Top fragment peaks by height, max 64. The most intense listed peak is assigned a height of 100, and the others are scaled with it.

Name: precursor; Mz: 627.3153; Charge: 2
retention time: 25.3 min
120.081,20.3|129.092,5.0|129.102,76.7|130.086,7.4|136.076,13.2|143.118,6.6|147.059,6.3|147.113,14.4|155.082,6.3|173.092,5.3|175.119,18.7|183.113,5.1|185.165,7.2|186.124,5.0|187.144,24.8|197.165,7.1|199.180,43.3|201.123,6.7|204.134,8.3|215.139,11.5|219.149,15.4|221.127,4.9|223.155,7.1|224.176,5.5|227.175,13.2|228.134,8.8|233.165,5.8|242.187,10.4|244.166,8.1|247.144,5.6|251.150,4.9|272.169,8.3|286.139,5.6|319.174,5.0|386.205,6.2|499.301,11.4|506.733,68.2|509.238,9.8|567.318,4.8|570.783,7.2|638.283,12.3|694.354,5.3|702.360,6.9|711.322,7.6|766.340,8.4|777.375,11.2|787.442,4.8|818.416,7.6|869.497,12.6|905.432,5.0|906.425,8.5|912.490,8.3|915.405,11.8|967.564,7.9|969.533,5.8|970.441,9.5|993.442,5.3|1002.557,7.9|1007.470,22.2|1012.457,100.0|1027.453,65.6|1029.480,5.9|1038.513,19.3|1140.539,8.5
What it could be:
  LLGGFQETC(pam)SK	70%
Neutral mass: 1252.616 Da
Peak labels: 147.113 y1, 509.238 y4, 638.283 y5, 766.340 y6, 970.441 y8, 1027.453 y9, 1140.539 y10, 227.175 b2, 129.102 y1-H2O, 130.086 y1-NH3, 199.180 a2, 228.134 int LGG, 120.081 immonium F

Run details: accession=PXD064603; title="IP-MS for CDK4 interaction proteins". Species sampled: Homo sapiens. Sample conditions: strain: HEK-293T; material: cells; genotype: Flag-CDK4 overexpression; treatment: anti-Flag immunoprecipitation; time: 48 h after transfection; extract: Flag M2-agarose pull-down, SDS-PAGE. Proteins were proteolysed with trypsin. Instrument used: Orbitrap Fusion Lumos. Fragmentation used: HCD.